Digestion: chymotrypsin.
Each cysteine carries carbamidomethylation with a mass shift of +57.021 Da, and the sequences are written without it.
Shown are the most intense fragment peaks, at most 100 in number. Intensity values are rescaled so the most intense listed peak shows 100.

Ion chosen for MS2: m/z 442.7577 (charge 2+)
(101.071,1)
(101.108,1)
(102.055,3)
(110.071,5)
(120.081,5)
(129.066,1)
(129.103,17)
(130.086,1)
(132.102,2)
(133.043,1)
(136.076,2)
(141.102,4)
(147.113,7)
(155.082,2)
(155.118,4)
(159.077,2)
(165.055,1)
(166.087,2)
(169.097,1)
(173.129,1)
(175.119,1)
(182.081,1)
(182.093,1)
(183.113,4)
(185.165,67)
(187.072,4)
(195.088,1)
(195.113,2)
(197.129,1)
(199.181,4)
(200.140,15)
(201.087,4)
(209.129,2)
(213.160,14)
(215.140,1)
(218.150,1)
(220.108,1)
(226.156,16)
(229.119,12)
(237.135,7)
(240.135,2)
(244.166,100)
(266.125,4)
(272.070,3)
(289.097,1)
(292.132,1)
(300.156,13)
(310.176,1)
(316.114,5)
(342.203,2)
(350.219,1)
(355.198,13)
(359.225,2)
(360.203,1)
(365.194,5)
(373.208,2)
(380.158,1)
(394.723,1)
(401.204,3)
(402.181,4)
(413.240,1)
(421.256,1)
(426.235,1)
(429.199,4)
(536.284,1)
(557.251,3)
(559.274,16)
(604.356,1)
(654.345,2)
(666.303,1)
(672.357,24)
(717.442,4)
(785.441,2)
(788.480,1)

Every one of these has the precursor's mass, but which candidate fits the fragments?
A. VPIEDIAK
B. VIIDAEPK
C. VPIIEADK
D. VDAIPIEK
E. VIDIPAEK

B, namely VIIDAEPK. Looking at matched b and y ions, we get 4 for A, 7 for B, 3 for C, 2 for D and 4 for E.

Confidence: 99%
Assigned peaks:
  101.11 K immonium
  102.06 E immonium
  129.10 y1-H2O
  130.09 y1-NH3
  147.11 y1
  159.08 int(DA-CO)
  185.17 a2
  187.07 int(DA)
  201.09 int(AE)
  213.16 b2
  226.16 y2-H2O
  229.12 int(ID)
  244.17 y2
  300.16 int(IDA)
  316.11 int(DAE)
  342.20 int(IID)
  355.20 y3-H2O
  373.21 y3
  413.24 int(IIDA)
  426.24 y4-H2O
  429.20 int(IDAE)
  559.27 y5
  654.35 y6-H2O
  672.36 y6
  785.44 y7